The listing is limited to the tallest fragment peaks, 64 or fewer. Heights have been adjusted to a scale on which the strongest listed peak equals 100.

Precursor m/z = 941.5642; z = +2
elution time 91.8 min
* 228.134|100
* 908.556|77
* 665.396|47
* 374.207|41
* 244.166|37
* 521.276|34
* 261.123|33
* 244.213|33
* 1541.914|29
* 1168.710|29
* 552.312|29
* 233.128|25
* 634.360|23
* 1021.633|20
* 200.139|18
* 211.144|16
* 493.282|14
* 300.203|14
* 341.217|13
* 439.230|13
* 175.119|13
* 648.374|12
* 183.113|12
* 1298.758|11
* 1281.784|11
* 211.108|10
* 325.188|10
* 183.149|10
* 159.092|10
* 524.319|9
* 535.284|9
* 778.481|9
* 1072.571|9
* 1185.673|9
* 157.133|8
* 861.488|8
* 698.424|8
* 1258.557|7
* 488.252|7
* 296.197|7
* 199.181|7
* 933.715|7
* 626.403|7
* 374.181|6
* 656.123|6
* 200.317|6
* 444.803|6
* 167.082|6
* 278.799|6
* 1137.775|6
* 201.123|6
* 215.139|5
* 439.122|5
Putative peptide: INIPYLFIPINNIIPK 99%
Molecular formula: C93H148N20O21; Calculated monoisotopic mass: 1881.1128 Da; Error: +0.6 ppm; Share of listed intensity explained: 72%; Backbone bonds with an ion: 9 of 15; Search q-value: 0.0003; Observed mass: 1881.114 Da; Order not fixed by the main ion series: I1-N2, P4-Y5, P9-I10, N12-I14, P15-K16
Matched peaks: 183.149 int IP-CO; 200.139 a2; 211.108 b2-NH3; 211.144 int IP; 228.134 b2; 233.128 int PY-CO; 244.166 y2; 261.123 int PY; 325.188 int NIP; 341.217 b3; 374.207 int IPY; 439.230 int PINN; 488.252 int NIPY; 521.276 int PYLF; 552.312 int PINNI; 634.360 int PYLFI; 665.396 int PINNII; 698.424 y6; 861.488 b7; 908.556 y8; 1021.633 y9; 1168.710 y10; 1281.784 y11; 1298.758 b11; 1541.914 y13

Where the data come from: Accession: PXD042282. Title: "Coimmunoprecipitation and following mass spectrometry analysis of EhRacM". The sample analysed here came from Entamoeba histolytica HM-1:IMSS. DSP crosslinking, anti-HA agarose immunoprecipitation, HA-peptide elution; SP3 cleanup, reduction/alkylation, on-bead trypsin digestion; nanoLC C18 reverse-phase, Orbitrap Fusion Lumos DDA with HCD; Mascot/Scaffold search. Sample conditions: strain: HM-1:IMSS; material: trophozoites; genotype: empty vector (pEhEx-HA mock); treatment: DSP crosslinking; medium: BIS medium; extract: anti-HA co-immunoprecipitation eluate. Protein cleavage by trypsin. MS/MS acquired on Orbitrap Fusion Lumos.